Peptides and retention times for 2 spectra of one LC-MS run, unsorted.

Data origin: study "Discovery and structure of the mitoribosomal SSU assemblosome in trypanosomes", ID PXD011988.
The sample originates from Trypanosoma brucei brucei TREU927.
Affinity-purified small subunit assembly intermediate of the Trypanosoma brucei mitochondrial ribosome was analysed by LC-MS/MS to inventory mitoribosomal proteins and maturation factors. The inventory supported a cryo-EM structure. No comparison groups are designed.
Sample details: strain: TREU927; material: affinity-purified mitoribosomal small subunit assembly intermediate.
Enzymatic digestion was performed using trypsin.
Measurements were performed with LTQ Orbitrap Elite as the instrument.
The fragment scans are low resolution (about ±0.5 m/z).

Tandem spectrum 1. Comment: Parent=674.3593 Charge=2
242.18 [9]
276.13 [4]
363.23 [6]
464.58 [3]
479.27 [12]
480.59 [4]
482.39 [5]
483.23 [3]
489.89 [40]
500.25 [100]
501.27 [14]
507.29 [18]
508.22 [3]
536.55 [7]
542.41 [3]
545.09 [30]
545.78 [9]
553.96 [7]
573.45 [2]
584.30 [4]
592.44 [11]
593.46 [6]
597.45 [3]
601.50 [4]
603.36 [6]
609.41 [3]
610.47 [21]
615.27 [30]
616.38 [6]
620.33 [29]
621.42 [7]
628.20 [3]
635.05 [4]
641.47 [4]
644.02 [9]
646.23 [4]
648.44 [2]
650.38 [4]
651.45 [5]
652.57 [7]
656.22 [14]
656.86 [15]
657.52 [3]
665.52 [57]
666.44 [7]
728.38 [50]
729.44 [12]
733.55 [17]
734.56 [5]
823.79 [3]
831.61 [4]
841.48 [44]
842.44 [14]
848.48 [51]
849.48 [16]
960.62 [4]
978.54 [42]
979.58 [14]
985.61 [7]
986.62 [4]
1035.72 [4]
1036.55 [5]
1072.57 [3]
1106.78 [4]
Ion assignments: y2 at 276.13; y3 at 363.23; y4 at 500.25; y5 at 615.27; y6 at 728.38; y7 at 841.48; y8 at 978.54; y8(2+) at 489.89; y9(2+) at 553.96; y10(2+) at 610.47; b3 at 242.18; b5 at 507.29; b6 at 620.33; b7 at 733.55; b8 at 848.48; b9 at 985.61; b10 at 1072.57; y8-H2O at 960.62; b6-NH3 at 603.36; a5 at 479.27; parent-H2O(2+) at 665.52; y4 13C at 501.27; b5 13C at 508.22; y5 13C at 616.38; b6 13C at 621.42; y6 13C at 729.44; b7 13C at 734.56; y7 13C at 842.44; b8 13C at 849.48; y8 13C at 979.58; b9 13C at 986.62
Putative peptide: GALQHLLDHSTR (99%)
RT: 17.9 min

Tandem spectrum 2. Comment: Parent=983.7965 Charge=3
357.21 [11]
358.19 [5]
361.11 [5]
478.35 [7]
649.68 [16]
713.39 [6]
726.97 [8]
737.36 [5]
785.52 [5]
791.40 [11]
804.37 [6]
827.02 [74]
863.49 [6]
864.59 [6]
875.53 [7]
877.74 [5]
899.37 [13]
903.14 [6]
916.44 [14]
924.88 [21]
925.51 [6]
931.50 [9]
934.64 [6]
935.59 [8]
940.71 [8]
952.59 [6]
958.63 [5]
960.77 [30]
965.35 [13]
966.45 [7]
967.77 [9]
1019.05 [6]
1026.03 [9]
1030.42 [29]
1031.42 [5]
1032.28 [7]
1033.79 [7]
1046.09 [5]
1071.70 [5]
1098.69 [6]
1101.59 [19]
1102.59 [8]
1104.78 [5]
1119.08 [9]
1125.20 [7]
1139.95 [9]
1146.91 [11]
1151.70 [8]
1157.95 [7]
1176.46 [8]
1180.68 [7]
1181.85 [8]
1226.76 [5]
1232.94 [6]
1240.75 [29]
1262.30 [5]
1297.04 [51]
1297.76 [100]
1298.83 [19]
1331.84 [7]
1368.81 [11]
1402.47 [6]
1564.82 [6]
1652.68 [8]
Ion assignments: y7 at 713.39; y8 at 899.37; y9 at 1030.42; y10 at 1101.59; y12 at 1297.76; y12(2+) at 649.68; y13 at 1368.81; y24(2+) at 1331.84; b12(2+) at 726.97; b13(2+) at 791.40; b14 at 1652.68; b14(2+) at 827.02; b15(2+) at 875.53; b16(2+) at 924.88; b17(2+) at 960.77; b18(2+) at 1026.03; b19(2+) at 1119.08; b22(2+) at 1240.75; b23(2+) at 1297.04; b25(2+) at 1402.47; y3 or a3 at 357.21; y9 13C at 1031.42; y10 13C at 1102.59; y12 13C at 1298.83
Putative peptide: MRPPVTC[Carbamidomethyl]YTDAC[Carbamidomethyl]EAPVAMWDGAIPLK (99%)
RT: 60.3 min